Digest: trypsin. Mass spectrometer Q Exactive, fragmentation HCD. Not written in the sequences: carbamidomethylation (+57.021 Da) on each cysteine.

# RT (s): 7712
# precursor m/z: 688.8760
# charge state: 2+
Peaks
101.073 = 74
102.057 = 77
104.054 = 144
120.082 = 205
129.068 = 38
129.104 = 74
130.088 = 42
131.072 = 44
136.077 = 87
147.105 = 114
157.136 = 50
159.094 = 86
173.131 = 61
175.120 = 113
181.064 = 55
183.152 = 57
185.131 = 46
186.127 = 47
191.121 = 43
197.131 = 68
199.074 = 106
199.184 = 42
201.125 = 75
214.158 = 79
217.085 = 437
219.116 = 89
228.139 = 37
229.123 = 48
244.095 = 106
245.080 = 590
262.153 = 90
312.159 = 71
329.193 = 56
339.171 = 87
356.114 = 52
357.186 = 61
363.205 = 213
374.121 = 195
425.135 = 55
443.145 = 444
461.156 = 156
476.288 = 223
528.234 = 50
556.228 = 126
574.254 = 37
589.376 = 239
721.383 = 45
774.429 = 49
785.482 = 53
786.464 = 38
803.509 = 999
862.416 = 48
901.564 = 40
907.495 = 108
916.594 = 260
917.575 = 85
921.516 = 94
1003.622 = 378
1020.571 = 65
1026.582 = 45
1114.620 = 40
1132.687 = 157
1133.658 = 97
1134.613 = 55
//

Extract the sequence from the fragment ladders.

From precursor m/z 688.8760 and charge 2+, the neutral mass comes to 1375.737 Da.

y ladder from the C-terminus, baseline water + proton = 19.018:
y1 175.120: +156.102 = R
y2 262.153: +87.033 = S
y3 363.205: +101.052 = T
y4 476.288: +113.083 = L/I
y5 589.376: +113.088 = L/I
y7 803.509: +214.133 = a gap that may be L/I + T (this step gives no order)
y8 916.594: +113.085 = L/I
y9 1003.622: +87.028 = S
The gap from the last y ion to the whole peptide (MH+) is 373.12, which corresponds to a gap, not read here

With a proton (1.007) as the starting point, the b ladder from the N-terminus reads:
b2 245.080: +244.073 = a gap that may be D + E, or M(+15.99) + P (this step gives no order)
b3 374.121: +129.041 = E
b4 461.156: +87.035 = S

So far the sequence reads <244.073>ESL<214.133>LLTSR, with masses in place of the unread parts. Read L as L or I.

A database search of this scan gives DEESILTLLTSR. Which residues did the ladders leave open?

Gap 244.073 -> DE (244.070)
Gap 214.133 -> LT (214.132)
Calculated mass 1375.719 Da; observed 1375.737 Da.

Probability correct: 99%
Peak annotations: imm. E (102.057), int. SI-CO (173.131), y1 (175.120), int. SI (201.125), a2 (217.085), b2 (245.080), y2 (262.153), b3-H2O (356.114), y3 (363.205), b3 (374.121), b4-H2O (443.145), b4 (461.156), y4 (476.288), b5-H2O (556.228), y5 (589.376), y7-H2O (785.482), y7-NH3 (786.464), y7 (803.509), y8 (916.594), y9 (1003.622), y10 (1132.687)